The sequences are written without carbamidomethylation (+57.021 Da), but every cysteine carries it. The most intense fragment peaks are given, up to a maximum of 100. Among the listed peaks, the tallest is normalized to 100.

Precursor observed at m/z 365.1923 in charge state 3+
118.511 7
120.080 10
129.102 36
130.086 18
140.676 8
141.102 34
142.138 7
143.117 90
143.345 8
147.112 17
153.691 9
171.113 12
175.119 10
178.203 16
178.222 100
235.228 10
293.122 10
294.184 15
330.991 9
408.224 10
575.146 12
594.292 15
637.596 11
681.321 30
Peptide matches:
* GLK[GG]SGENFK, 99%
Modified residues: a diglycine remnant of ubiquitin on K3; Formula: C47H76N14O16; Calculated monoisotopic mass: 1092.5564 Da; Precursor mass error: -1.2 ppm; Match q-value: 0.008; Protein: Electron transfer flavoprotein subunit alpha, mitochondrial (ETFA, P13804); Protein's organism: Homo sapiens
Peak identities: imm. F = 120.08 | y(1)-H2O = 129.10 | y(1)-NH3 = 130.09 | a(2) = 143.12 | y(1) = 147.11 | b(2) = 171.11 | y(2) = 294.18 | y(3) = 408.22 | y(5) = 594.29 | y(6) = 681.32

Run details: Organism of origin: Homo sapiens. Sample conditions: strain: HEK293T; material: cells; genotype: mysterin RING finger and ATPase mutant (H4014N/K2426A/K2775A) overexpression; extract: K-ε-GG ubiquitin remnant peptide enrichment. The enzyme used for digestion was trypsin. The mass spectrometer used was Orbitrap Fusion Lumos, with HCD as the fragmentation method.